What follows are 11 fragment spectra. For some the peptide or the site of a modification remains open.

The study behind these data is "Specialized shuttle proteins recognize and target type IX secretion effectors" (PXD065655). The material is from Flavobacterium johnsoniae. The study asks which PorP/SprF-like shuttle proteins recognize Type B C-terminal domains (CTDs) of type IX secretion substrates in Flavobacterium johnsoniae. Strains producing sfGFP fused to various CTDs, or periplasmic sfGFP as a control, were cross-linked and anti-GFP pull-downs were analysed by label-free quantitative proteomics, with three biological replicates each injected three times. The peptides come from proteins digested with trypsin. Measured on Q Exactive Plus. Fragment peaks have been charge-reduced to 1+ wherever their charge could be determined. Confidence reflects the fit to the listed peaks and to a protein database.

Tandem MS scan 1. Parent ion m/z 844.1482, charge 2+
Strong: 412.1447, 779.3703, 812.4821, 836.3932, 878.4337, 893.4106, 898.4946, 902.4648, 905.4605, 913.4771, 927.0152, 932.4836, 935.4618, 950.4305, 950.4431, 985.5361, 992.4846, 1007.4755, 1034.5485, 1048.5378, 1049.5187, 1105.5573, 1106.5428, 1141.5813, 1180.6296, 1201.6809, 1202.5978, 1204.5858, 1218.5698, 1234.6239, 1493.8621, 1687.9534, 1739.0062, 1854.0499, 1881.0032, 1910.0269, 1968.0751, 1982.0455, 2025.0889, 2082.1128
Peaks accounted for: no ion series assigned
Sequence: unknown

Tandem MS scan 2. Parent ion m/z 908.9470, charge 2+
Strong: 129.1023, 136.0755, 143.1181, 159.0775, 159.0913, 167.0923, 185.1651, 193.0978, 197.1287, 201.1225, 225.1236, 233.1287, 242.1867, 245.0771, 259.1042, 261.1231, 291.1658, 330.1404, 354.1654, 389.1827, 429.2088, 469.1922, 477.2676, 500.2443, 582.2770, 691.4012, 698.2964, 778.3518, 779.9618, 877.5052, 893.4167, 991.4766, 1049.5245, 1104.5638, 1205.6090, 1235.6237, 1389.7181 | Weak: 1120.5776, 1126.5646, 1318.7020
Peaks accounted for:
291.1658	y3
477.2676	y5
691.4012	y7
877.5052	y9
1120.5776	y11
1235.6237	y12
225.1236	b2
354.1654	b3
469.1922	b4
582.2770	b5
129.1023	y1-H2O
197.1287	a2
Sequence: [Gln->pyro-Glu]-QIEDIDNESVTISVSGK (99%)
Molecular formula: C76H125N19O32
Order not fixed by the main ion series: Q1-I2, N7-E8, S9-V10, T11-I12, S13-V14, S15-K17

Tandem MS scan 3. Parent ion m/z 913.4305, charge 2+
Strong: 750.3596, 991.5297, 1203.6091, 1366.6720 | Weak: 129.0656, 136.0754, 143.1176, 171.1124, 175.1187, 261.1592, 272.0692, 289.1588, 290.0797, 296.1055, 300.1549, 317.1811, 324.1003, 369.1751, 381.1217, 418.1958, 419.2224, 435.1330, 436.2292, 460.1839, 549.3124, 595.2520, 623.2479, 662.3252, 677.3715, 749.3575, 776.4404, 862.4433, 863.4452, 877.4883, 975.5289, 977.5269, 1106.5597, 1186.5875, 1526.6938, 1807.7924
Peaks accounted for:
175.1187	y1
289.1588	y2
436.2292	y3
549.3124	y4
677.3715	y5
776.4404	y6
877.4883	y7
991.5297	y8
1106.5597	y9
1203.6091	y10
1366.6720	y11
1526.6938	y12
171.1124	b2
300.1549	b3
460.1839	b4
623.2479	b5
1186.5875	y10-NH3
143.1176	a2
595.2520	a5
261.1592	internal IF
272.0692	internal EC[Carbamidomethyl]-H2O
290.0797	internal EC[Carbamidomethyl]
296.1055	internal C[Carbamidomethyl]Y-CO
324.1003	internal C[Carbamidomethyl]Y
136.0754	imm. Y
Sequence: GIEC[Carbamidomethyl]YPDNTVQIFNR (99%)
Molecular formula: C79H120N22O26S
Order not fixed by the main ion series: G1-I2

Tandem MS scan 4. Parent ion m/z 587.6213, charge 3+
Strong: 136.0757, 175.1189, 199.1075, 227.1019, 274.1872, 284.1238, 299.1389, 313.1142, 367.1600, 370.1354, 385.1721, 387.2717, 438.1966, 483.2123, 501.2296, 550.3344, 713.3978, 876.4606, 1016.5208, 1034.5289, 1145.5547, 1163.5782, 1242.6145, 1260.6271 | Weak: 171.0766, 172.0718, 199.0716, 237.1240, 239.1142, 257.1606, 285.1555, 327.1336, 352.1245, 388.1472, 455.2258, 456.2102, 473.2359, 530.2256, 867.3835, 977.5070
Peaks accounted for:
175.1189	y1
274.1872	y2
387.2717	y3
550.3344	y4
713.3978	y5
876.4606	y6
977.5070	y7
1034.5289	y8
1163.5782	y9
1260.6271	y10
388.1472	b4
501.2296	b5
257.1606	y2-NH3
1016.5208	y8-H2O
1145.5547	y9-H2O
1242.6145	y10-H2O
199.0716	b2-H2O
313.1142	b3-H2O
370.1354	b4-H2O
867.3835	b9-H2O
473.2359	a5
172.0718	internal NG
199.1075	internal PE-CO
227.1019	internal PE
284.1238	internal PEG
285.1555	internal NGL
299.1389	internal YY-CO
327.1336	internal YY
385.1721	internal PEGT
136.0757	imm. Y
Sequence: ESNGLPEGTYYYIVR (99%)
Molecular formula: C80H117N19O26
Order not fixed by the main ion series: E1-G4

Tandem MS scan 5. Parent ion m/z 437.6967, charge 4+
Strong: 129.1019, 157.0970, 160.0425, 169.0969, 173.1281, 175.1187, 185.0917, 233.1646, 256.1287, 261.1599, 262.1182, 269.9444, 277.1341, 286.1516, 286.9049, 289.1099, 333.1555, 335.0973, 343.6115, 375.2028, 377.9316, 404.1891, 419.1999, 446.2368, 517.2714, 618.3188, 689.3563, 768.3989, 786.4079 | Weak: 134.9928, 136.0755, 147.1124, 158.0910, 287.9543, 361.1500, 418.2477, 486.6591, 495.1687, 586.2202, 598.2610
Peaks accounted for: no ion series assigned
Sequence: none found

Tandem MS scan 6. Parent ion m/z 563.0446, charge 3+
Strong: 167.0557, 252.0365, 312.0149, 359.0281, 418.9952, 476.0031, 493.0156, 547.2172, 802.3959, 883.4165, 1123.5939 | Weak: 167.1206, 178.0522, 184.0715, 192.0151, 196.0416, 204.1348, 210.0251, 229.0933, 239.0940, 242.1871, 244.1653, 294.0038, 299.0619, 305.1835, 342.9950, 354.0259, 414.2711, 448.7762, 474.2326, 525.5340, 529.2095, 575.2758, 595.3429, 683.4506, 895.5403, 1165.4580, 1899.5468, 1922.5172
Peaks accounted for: no ion series assigned
Sequence: unassigned

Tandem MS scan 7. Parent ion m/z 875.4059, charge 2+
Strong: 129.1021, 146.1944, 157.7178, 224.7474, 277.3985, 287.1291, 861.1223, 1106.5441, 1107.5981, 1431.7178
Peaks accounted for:
129.1021	y1-H2O
Sequence: KESVVEIM[Oxidation]HEM[Oxidation]EEK (60%)

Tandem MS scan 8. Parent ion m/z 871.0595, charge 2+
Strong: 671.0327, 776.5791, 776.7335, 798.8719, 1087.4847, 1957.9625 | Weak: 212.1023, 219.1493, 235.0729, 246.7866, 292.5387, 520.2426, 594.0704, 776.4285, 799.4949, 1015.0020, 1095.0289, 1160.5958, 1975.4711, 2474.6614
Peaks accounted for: no ion series assigned
Sequence: unassigned

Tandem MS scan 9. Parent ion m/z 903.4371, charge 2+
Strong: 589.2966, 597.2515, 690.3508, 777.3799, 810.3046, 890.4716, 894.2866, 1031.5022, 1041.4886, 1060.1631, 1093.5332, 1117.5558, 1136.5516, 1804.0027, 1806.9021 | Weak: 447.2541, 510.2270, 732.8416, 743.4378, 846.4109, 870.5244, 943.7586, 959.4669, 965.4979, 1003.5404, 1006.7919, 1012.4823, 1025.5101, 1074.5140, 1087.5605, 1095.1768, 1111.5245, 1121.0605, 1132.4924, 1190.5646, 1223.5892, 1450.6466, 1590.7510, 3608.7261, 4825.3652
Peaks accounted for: no ion series assigned
Sequence: no confident match

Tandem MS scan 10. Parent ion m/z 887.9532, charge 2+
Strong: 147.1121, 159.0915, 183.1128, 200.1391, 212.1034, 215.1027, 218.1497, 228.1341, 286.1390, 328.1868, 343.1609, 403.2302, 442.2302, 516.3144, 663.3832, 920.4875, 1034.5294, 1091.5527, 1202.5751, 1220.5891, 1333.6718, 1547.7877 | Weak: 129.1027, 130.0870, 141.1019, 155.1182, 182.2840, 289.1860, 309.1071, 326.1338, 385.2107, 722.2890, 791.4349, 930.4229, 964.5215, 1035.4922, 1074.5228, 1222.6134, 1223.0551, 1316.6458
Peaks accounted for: no ion series assigned
Sequence: unassigned

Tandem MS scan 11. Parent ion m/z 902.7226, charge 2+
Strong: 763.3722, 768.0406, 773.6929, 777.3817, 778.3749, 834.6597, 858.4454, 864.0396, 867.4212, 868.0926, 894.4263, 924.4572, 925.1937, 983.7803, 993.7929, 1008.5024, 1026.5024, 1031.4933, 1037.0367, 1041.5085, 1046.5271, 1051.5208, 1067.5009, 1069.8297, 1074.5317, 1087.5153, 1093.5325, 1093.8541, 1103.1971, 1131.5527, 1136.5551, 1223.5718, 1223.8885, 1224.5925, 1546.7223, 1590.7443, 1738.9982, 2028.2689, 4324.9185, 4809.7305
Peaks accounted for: no ion series assigned
Sequence: not identified